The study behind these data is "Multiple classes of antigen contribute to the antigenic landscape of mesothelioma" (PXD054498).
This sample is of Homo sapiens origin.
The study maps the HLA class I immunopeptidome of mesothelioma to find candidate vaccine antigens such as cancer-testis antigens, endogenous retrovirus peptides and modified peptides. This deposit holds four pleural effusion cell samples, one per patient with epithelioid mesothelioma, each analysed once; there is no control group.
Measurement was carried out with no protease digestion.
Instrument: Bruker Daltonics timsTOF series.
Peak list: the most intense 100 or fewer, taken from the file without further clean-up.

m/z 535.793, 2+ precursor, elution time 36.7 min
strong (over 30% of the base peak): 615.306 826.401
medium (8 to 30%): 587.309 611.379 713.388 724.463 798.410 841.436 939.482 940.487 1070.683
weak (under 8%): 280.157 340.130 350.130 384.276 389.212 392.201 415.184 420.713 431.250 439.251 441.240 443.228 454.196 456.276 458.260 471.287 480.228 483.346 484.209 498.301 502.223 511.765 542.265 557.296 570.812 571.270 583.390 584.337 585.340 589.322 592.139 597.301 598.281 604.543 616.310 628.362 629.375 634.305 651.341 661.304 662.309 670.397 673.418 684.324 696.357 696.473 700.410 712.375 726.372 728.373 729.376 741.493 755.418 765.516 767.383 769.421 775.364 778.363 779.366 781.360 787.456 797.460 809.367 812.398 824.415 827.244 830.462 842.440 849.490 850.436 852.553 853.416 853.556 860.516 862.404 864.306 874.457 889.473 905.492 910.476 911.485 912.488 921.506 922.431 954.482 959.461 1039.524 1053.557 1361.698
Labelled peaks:
456.276 → y4
502.223 → b4
615.306 → b5
826.401 → b7
939.482 → b8
439.251 → y4-NH3
484.209 → b4-H2O
597.301 → b5-H2O
598.281 → b5-NH3
809.367 → b7-NH3
587.309 → a5
798.410 → a7
911.485 → a8
616.310 → b5 M+1
912.488 → a8 M+1
Proposed peptide: REESLPNLL - confident, 99%
Modified residues: none; Molecular formula: C46H79N13O16; Explained intensity: 48%; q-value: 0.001